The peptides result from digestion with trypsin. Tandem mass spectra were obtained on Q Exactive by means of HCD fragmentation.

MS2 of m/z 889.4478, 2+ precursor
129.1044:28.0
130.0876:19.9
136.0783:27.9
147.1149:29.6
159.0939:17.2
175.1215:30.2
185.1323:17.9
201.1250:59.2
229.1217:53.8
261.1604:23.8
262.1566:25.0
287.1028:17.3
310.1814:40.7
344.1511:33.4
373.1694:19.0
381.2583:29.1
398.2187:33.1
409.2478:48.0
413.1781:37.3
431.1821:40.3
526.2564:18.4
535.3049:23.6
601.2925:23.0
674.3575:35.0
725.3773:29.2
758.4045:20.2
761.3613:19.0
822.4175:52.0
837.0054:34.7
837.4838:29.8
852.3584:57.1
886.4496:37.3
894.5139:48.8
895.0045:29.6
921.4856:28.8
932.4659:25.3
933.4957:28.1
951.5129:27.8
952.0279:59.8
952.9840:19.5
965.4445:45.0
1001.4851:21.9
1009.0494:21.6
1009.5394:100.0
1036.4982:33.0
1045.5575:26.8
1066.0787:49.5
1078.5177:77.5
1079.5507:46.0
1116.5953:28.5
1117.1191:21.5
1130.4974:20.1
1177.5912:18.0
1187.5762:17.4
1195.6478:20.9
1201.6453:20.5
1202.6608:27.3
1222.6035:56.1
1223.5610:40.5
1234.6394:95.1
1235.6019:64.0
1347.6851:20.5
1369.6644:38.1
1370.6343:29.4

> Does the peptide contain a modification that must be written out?
Yes; carbamidomethylation on C10.

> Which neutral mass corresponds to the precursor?
1776.881 Da, from (m/z − 1.00728) × 2.

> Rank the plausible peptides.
{"DLDSLGVLIC(+57.02)YMHNK": "99%"}

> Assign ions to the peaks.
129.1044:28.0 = y1-H2O
130.0876:19.9 = y1-NH3
136.0783:27.9 = imm. Y
147.1149:29.6 = y1
159.0939:17.2 = unassigned
175.1215:30.2 = unassigned
185.1323:17.9 = unassigned
201.1250:59.2 = a2
229.1217:53.8 = b2
261.1604:23.8 = y2
262.1566:25.0 = unassigned
287.1028:17.3 = unassigned
310.1814:40.7 = unassigned
344.1511:33.4 = b3
373.1694:19.0 = unassigned
381.2583:29.1 = unassigned
398.2187:33.1 = y3
409.2478:48.0 = unassigned
413.1781:37.3 = b4-H2O
431.1821:40.3 = b4
526.2564:18.4 = b5-H2O
535.3049:23.6 = unassigned
601.2925:23.0 = b6
674.3575:35.0 = y11²⁺
725.3773:29.2 = unassigned
758.4045:20.2 = unassigned
761.3613:19.0 = unassigned
822.4175:52.0 = unassigned
837.0054:34.7 = unassigned
837.4838:29.8 = unassigned
852.3584:57.1 = y6
886.4496:37.3 = unassigned
894.5139:48.8 = unassigned
895.0045:29.6 = unassigned
921.4856:28.8 = unassigned
932.4659:25.3 = unassigned
933.4957:28.1 = unassigned
951.5129:27.8 = unassigned
952.0279:59.8 = unassigned
952.9840:19.5 = unassigned
965.4445:45.0 = y7
1001.4851:21.9 = unassigned
1009.0494:21.6 = unassigned
1009.5394:100.0 = unassigned
1036.4982:33.0 = unassigned
1045.5575:26.8 = unassigned
1066.0787:49.5 = unassigned
1078.5177:77.5 = y8
1079.5507:46.0 = unassigned
1116.5953:28.5 = unassigned
1117.1191:21.5 = unassigned
1130.4974:20.1 = unassigned
1177.5912:18.0 = y9
1187.5762:17.4 = unassigned
1195.6478:20.9 = unassigned
1201.6453:20.5 = unassigned
1202.6608:27.3 = unassigned
1222.6035:56.1 = unassigned
1223.5610:40.5 = unassigned
1234.6394:95.1 = y10
1235.6019:64.0 = unassigned
1347.6851:20.5 = y11
1369.6644:38.1 = unassigned
1370.6343:29.4 = unassigned

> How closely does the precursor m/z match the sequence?
Theory gives m/z 889.4342; the error is then +15.3 ppm.